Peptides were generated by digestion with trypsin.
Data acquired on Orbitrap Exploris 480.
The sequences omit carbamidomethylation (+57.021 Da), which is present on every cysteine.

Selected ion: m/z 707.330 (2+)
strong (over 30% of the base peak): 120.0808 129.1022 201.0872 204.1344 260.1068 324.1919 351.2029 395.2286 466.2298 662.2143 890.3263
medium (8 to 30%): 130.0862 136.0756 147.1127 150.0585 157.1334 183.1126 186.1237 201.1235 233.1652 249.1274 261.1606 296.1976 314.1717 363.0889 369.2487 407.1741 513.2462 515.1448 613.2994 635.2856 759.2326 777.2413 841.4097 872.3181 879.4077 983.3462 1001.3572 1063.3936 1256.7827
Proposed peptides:
1. VCFIDPFQGTVM [0.90]
Modifications: only the fixed ones; Formula: C64H96N14O18S2; Backbone bonds with an ion: 6 of 11; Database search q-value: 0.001; Measured neutral mass: 1412.645 Da; Peptide ends: one end was not made by the enzyme; Residues whose order the peaks leave open: V1-C2, I4-D5, P6-F7, Q8-T10
Fragment matches: {"imm F": 120.0808, "b2": 260.1068, "b7": 879.4077, "b3": 407.1741, "b5": 635.2856, "y2": 249.1274, "y1": 150.0585}